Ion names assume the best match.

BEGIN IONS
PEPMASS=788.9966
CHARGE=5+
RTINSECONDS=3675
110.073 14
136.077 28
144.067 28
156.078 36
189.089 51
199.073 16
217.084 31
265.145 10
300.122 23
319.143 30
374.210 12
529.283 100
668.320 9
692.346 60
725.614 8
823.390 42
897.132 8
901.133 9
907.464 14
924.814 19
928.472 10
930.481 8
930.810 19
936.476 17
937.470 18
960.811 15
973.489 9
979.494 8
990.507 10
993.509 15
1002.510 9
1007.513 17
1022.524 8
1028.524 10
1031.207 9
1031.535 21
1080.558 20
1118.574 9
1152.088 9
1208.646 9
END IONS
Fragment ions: 156.078 [y1 +H] | 319.143 [y2 +Y] | 529.283 [y4 +PL] | 265.145 [y4^2] | 692.346 [y5 +Y] | 823.390 [y6 +M] | 936.476 [y7 +L] | 1007.513 [y8 +A] | 993.509 [y27^3] | 1031.207 [y28^3 +L] | 217.084 [b2 +DT] | 1002.510 [b29^3] | 199.073 [b2-H2O] | 300.122 [b3-H2O] | 189.089 [a2] | 374.210 [YPL internal] | 110.073 [immonium H] | 136.077 [immonium Y] | 1031.535 [y28^3 iso1]
Sequences that fit: {"DTTGTNLFLVAAHEIGHSLGLFHSANTEALMYPLYH": "strong, 90%"}
Mods: none
Chemical formula: C179H266N46O53S
Share of listed intensity explained: 68%
Protein: Stromelysin-1 (MMP3, P08254)
Position in protein: 206-241
Species: Homo sapiens
Observed mass: 3939.947 Da

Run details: The sample was prepared from Homo sapiens. Note that fragmentation was by HCD.